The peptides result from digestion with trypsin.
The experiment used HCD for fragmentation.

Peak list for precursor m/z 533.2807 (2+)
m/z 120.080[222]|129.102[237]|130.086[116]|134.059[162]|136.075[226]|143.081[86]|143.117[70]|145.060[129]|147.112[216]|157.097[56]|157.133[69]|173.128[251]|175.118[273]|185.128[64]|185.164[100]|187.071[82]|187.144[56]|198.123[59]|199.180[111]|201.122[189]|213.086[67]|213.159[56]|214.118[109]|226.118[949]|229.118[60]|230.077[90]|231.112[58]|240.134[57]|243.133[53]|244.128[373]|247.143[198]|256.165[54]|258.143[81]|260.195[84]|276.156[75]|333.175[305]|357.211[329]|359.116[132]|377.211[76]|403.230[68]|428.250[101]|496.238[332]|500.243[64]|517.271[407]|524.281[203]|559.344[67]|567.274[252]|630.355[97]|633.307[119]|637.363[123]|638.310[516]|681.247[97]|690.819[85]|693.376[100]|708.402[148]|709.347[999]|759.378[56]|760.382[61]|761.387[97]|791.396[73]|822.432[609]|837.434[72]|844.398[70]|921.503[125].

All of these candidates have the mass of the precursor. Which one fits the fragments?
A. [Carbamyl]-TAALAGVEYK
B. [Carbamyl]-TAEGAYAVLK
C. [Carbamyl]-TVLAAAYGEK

C
Count the b and y ions that match: 3 for A, 4 for B and 13 for C.

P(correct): 99%
Labelled peaks:
147.112  y1
276.156  y2
333.175  y3
496.238  y4
567.274  y5
638.310  y6
709.347  y7
822.432  y8
921.503  y9
145.060  b1
244.128  b2
357.211  b3
428.250  b4
129.102  y1-H2O
130.086  y1-NH3
258.143  y2-H2O
226.118  b2-H2O
143.081  int(AA)
157.133  int(LA-CO)
185.128  int(LA)
185.164  int(VL-CO)
187.071  int(GE)
213.159  int(VL)
214.118  int(AAA)
256.165  int(LAA)
136.075  immonium Y